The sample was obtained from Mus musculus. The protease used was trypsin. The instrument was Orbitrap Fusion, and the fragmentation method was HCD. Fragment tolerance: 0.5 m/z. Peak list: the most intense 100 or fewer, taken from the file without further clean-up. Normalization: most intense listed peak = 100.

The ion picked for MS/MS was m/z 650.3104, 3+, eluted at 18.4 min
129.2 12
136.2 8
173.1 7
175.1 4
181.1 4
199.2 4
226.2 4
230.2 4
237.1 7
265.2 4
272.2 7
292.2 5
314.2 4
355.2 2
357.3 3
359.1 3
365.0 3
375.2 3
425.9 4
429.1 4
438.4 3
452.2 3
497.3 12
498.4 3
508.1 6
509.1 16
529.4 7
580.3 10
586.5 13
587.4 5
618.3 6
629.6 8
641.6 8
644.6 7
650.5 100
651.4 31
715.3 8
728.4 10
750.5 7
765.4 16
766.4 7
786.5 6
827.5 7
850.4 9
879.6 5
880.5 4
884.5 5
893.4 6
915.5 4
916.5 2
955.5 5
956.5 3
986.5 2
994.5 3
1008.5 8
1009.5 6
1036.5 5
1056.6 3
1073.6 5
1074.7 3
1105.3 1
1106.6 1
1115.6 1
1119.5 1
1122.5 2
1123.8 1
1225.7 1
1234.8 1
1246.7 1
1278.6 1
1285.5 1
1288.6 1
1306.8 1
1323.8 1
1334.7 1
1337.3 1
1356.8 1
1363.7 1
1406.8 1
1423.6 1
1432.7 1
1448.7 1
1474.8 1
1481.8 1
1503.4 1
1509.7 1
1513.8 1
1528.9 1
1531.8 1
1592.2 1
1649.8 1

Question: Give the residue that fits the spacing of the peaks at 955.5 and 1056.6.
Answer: Gap: 101.1 | Match: threonine (T) | Residue mass: 101.0

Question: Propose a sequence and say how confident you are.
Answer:
  DGNKVDVVGATQGQAGSCSR, probability 0.99

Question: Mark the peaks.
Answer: b2 at 173.1, y1 at 175.1, b4-H2O^2 at 199.2, y4 at 452.2, y5 at 509.1, y6 at 580.3, precursor-H2O^3 at 644.6, b7 at 728.4, y8 at 765.4, y8 isotope at 766.4, b8 at 827.5, b9 at 884.5, y9 at 893.4, b10 at 955.5, b10 isotope at 956.5, y10 at 994.5, b11 at 1056.6, y12 at 1122.5

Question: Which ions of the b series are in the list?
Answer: b2, b7, b8, b9, b10 and b11.

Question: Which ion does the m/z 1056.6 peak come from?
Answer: The m/z 1056.6 peak is b11, meaning the first 11 residues (DGNKVDVVGAT), charge 1+.

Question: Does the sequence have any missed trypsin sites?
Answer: Missed sites: 1, after K4.

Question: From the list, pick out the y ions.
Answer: y1, y4, y5, y6, y8, y9, y10 and y12.